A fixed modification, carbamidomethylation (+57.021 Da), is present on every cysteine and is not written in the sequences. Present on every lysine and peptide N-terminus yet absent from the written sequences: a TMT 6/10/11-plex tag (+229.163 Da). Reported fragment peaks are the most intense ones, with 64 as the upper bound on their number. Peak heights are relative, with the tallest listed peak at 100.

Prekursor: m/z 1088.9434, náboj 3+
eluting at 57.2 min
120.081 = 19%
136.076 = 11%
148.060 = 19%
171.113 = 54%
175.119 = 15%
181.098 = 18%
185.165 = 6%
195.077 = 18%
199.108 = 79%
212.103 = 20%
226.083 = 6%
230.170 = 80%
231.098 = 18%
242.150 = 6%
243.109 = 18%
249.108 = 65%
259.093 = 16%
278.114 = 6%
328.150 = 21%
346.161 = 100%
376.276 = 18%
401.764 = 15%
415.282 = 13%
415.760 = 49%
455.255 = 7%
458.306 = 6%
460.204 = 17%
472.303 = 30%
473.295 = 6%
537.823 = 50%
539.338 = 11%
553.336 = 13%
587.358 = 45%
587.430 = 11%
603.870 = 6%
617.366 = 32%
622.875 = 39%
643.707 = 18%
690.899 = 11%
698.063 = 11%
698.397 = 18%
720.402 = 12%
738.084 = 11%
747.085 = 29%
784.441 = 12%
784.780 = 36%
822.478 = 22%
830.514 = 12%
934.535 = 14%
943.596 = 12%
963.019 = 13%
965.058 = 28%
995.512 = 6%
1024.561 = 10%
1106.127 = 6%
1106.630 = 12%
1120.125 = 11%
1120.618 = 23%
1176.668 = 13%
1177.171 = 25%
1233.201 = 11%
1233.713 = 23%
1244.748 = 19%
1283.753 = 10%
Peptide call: KNEIMVAPDKDYFLIVIQNPTE (high, 99%)
Modifications: only the fixed ones | Formula: C141[13C]12H245N30[15N]3O42S | Monoisotopic mass: 3263.8084 Da | Precursor error: -0.0 ppm | Matched intensity: 69% | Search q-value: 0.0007 | Protein match: Dynein light chain roadblock-type 1 (Dynlrb1, P62627) | Observed mass: 3263.808 Da
Ion assignments:
120.081 = 19% <Imm-F>
136.076 = 11% <Imm-Y>
148.060 = 19% <y1>
171.113 = 54% <internal-VA>
175.119 = 15% <?>
181.098 = 18% <internal-PT-H2O>
185.165 = 6% <?>
195.077 = 18% <?>
199.108 = 79% <internal-PT>
212.103 = 20% <internal-NP>
226.083 = 6% <?>
230.170 = 80% <tag ion>
231.098 = 18% <y2-H2O>
242.150 = 6% <internal-IQ>
243.109 = 18% <internal-QN>
249.108 = 65% <y2>
259.093 = 16% <?>
278.114 = 6% <?>
328.150 = 21% <y3-H2O>
346.161 = 100% <y3>
376.276 = 18% <?>
401.764 = 15% <?>
415.282 = 13% <?>
415.760 = 49% <b3++>
455.255 = 7% <?>
458.306 = 6% <?>
460.204 = 17% <y4>
472.303 = 30% <b4++>
473.295 = 6% <internal-DK>
537.823 = 50% <b5++>
539.338 = 11% <?>
553.336 = 13% <?>
587.358 = 45% <b6++>
587.430 = 11% <b1>
603.870 = 6% <?>
617.366 = 32% <?>
622.875 = 39% <b7++>
643.707 = 18% <?>
690.899 = 11% <?>
698.063 = 11% <?>
698.397 = 18% <?>
720.402 = 12% <b9-NH3++>
738.084 = 11% <?>
747.085 = 29% <?>
784.441 = 12% <?>
784.780 = 36% <?>
822.478 = 22% <?>
830.514 = 12% <b3>
934.535 = 14% <?>
943.596 = 12% <b4>
963.019 = 13% <?>
965.058 = 28% <b11++>
995.512 = 6% <?>
1024.561 = 10% <?>
1106.127 = 6% <?>
1106.630 = 12% <?>
1120.125 = 11% <b13++>
1120.618 = 23% <b13++ iso1>
1176.668 = 13% <b14++>
1177.171 = 25% <b14++ iso1>
1233.201 = 11% <b15++>
1233.713 = 23% <b15++ iso1>
1244.748 = 19% <b7>
1283.753 = 10% <?>

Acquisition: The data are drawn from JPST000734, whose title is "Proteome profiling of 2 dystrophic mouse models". In terms of species, the sample is from Mus musculus. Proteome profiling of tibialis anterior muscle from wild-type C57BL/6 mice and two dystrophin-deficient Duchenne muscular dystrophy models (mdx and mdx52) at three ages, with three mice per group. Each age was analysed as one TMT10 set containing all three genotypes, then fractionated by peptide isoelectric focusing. Proteins were proteolysed with trypsin. Peptides were fragmented with HCD and the spectra were recorded on Q Exactive.